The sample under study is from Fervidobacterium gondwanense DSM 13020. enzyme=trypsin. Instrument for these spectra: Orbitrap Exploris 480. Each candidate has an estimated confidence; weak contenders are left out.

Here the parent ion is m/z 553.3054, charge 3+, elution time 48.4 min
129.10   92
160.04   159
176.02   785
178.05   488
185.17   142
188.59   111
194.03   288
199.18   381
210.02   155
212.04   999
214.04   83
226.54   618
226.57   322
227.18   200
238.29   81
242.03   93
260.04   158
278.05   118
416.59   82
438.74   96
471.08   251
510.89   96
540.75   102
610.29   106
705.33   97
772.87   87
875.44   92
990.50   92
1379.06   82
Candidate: IIIVTENGIADEKDK
Estimated probability: 90%
Runners-up: nothing close
Modifications: none
Precursor mass error: +0.6 ppm
Intensity explained: 15%
Protein match: Beta-glucosidase/6-phospho-beta-glucosidase/beta-galactosidase (SAMN02745226_00405, A0A1M7S144)
Residues: 363-377
Precursor neutral mass: 1656.894 Da
Marked peaks: y(1)-H2O at 129.10, a(2) at 199.18, b(2) at 227.18, y(11)++ at 610.29, y(6) at 705.33, y(8) at 875.44